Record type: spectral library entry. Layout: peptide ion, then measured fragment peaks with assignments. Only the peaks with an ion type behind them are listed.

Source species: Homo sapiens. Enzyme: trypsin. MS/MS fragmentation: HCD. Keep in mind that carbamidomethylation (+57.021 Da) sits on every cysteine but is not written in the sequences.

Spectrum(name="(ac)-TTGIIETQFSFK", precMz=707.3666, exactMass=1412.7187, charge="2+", ions=[
    (116.071, 31.2, "a_1"),
    (120.081, 25.6, "Imm-F"),
    (129.103, 58.9, "y_1-H2O"),
    (130.087, 27.3, "y_1-NH3"),
    (143.118, 29.2, "GI-CO internal"),
    (147.113, 40.9, "y_1"),
    (171.114, 10.2, "GI internal"),
    (215.139, 12.5, "IE-CO internal"),
    (217.119, 46.0, "a_2"),
    (227.103, 58.7, "b_2-H2O"),
    (230.114, 22.2, "TQ internal"),
    (243.135, 26.1, "IE internal"),
    (245.114, 36.3, "b_2"),
    (284.125, 95.6, "b_3-H2O"),
    (294.182, 31.4, "y_2"),
    (302.135, 100.0, "b_3"),
    (341.146, 12.4, "ETQ-H2O internal"),
    (359.157, 14.6, "ETQ internal"),
    (377.184, 11.3, "TQF internal"),
    (381.214, 62.4, "y_3"),
    (387.224, 26.4, "a_4"),
    (397.209, 15.6, "b_4-H2O"),
    (415.219, 29.5, "b_4"),
    (528.282, 55.8, "y_4"),
    (639.313, 10.8, "y_5-NH3"),
    (656.344, 14.4, "y_5"),
    (757.389, 66.0, "y_6"),
    (868.421, 20.9, "y_7-H2O"),
    (886.432, 83.8, "y_7")
])
Match probability: 99%

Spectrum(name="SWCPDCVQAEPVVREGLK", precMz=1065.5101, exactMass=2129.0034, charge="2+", ions=[
    (129.103, 8.9, "y_1-H2O"),
    (130.087, 10.2, "y_1-NH3"),
    (133.043, 58.1, "Imm-C(cam)"),
    (246.124, 14.9, "a_2"),
    (274.119, 43.8, "b_2"),
    (317.220, 10.7, "y_3"),
    (373.119, 28.4, "CPD internal"),
    (434.150, 29.7, "b_3"),
    (602.357, 12.1, "y_5"),
    (742.904, 14.1, "y_13 2+"),
    (848.936, 100.0, "y_15 2+"),
    (897.554, 95.9, "y_8"),
    (928.958, 69.2, "y_16 2+"),
    (929.454, 95.0, "y_16 2+ M+1"),
    (1026.601, 15.4, "y_9"),
    (1097.626, 37.5, "y_10"),
    (1225.689, 39.3, "y_11"),
    (1324.755, 13.4, "y_12"),
    (1484.793, 10.5, "y_13"),
    (1696.884, 49.7, "y_15")
])
Match probability: 99%